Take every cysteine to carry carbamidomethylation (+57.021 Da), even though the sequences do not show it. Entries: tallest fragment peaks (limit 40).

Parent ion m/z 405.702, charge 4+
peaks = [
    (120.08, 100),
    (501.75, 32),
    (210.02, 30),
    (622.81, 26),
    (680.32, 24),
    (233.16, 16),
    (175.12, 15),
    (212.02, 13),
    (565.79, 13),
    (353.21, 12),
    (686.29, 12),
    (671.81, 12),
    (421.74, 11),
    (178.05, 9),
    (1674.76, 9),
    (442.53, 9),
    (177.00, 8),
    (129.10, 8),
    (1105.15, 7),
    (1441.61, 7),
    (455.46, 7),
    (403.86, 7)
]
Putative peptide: LFDNQCHAVFGRR (firm)
Chemical formula: C70H106N24O19S; Matched intensity: 68%; Cleavages seen: 7 of 12; Measured neutral mass: 1618.779 Da
Explained peaks:
ion	m/z
immonium F	120.08
y1	175.12
a2	233.16
y6^2	353.21
y7^2	421.74
y8^2	501.75
y9^2	565.79
y10^2	622.81
y11-NH3^2	671.81
y11^2	680.32

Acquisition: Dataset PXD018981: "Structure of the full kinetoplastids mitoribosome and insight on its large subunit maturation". The study's record names Leishmania tarentolae and Trypanosoma cruzi cruzi. Source instrument: Q Exactive.